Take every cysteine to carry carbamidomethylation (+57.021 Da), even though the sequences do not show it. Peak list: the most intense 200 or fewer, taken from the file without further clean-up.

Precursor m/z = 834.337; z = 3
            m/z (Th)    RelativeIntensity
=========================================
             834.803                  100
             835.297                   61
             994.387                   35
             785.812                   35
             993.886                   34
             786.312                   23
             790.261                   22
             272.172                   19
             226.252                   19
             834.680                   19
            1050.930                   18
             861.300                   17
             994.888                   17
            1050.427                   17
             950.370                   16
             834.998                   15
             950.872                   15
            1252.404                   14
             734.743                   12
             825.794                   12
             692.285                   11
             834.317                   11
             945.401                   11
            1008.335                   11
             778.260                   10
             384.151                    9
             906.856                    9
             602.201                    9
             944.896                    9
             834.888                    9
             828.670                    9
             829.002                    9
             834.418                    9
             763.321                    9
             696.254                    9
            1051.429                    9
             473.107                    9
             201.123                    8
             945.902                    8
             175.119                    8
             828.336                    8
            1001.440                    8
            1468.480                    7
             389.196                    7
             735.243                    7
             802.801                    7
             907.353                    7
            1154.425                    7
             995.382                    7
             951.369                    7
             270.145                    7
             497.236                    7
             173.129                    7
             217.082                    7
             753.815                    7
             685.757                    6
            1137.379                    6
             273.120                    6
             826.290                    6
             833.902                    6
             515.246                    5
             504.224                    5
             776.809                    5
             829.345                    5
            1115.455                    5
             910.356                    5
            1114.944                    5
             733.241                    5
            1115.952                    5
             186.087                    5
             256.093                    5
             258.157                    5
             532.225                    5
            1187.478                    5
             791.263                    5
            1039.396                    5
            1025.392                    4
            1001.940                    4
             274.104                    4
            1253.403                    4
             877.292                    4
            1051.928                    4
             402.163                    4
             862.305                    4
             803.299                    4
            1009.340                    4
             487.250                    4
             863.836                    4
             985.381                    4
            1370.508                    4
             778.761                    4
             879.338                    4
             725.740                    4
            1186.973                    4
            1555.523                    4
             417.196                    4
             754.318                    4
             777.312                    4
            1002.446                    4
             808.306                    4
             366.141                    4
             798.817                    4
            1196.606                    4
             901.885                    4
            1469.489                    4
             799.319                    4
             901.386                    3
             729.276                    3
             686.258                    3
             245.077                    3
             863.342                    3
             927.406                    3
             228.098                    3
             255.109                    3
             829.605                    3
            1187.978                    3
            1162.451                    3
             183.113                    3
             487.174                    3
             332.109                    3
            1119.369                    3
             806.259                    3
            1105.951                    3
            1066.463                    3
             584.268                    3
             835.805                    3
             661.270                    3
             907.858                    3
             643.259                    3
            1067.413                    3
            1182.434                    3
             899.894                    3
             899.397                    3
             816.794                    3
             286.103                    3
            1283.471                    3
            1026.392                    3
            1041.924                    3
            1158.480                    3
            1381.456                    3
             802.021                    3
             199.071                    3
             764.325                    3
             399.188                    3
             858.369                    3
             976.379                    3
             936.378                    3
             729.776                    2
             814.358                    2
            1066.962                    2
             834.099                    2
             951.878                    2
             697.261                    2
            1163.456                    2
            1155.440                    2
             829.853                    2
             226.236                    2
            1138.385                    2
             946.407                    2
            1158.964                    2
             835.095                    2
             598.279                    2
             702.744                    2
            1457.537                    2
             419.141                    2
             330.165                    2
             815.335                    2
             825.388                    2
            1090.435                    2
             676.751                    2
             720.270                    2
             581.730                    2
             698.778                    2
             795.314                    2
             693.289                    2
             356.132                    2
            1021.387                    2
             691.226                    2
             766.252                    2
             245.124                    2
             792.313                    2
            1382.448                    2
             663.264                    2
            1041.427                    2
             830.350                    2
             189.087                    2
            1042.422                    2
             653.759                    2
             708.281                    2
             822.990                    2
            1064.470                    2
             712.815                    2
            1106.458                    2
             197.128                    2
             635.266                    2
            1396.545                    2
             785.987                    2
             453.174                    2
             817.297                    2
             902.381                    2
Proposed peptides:
- GAGSELSSSEAEAYHSNQPCS[Phospho]PR [98%]
Modified residues: phosphorylation on S21
Share of listed intensity explained: 37%
Measured neutral mass: 2499.989 Da
Stretches of unproven order: A11-E12, S16-Q18, P19-S21
Peak identities: 175.12 y1, 186.09 b3, 245.12 a4, 255.11 b4-H2O, 256.09 int. GSE-H2O, 272.17 y2, 273.12 b4, 274.10 int. GSE, 330.17 int. SEL, 384.15 b5-H2O, 402.16 b5, 417.20 int. SELS, 487.25 a6, 497.24 b6-H2O, 515.25 b6, 581.73 y9++, 584.27 b7-H2O, 598.28 y5-H3PO4, 663.26 y10++, 696.25 y5, 697.26 y5 isotope, 698.78 y11++, 798.82 y13++, 799.32 y13++ isotope, 814.36 y14-H3PO4++, 815.34 y22+++, 828.34 p-H2O+++, 828.67 p-H2O+++ isotope, 829.00 p-H2O+++ 2nd isotope, 863.34 y14++, 863.84 y14++ isotope, 901.39 y16-H3PO4++, 901.89 y16-H3PO4++ isotope, 902.38 y16-H3PO4++ 2nd isotope, 906.86 y15++, 907.35 y15++ isotope, 907.86 y15++ 2nd isotope, 927.41 y8-H3PO4, 944.90 y17-H3PO4++, 945.40 y17-H3PO4++ isotope, 945.90 y17-H3PO4++ 2nd isotope, 946.41 y17-H3PO4++ 3rd isotope, 950.37 y16++, 950.87 y16++ isotope, 951.37 y16++ 2nd isotope, 951.88 y16++ 3rd isotope, 985.38 y17-NH3++, 993.89 y17++, 994.39 y17++ isotope, 994.89 y17++ 2nd isotope, 995.38 y17++ 3rd isotope, 1001.44 y18-H3PO4++, 1001.94 y18-H3PO4++ isotope, 1002.45 y18-H3PO4++ 2nd isotope, 1025.39 y8, 1026.39 y8 isotope, 1041.43 y18-H2O++, 1041.92 y18-NH3++, 1042.42 y18-NH3++ isotope, 1050.43 y18++, 1050.93 y18++ isotope, 1051.43 y18++ 2nd isotope, 1051.93 y18++ 3rd isotope, 1064.47 y9-H3PO4, 1105.95 y19-H2O++, 1106.46 y19-H2O++ isotope, 1114.94 y19++, 1115.46 y19++ isotope, 1115.95 y19++ 2nd isotope, 1162.45 y9, 1163.46 y9 isotope, 1186.97 y21++, 1187.48 y21++ isotope, 1187.98 y21++ 2nd isotope, 1396.55 y11

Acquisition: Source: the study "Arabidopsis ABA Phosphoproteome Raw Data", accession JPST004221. Taxon: Arabidopsis thaliana. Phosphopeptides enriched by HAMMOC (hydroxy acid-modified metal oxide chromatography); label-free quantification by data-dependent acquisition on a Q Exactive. Experimental condition: strain: Col-0; genotype: wild type; material: root; treatment: abscisic acid (ABA); dose: 50 µM; time: 0 min; extract: phosphopeptide enrichment (HAMMOC). The peptides result from digestion with trypsin. Tandem mass spectra were obtained on Q Exactive by means of HCD fragmentation.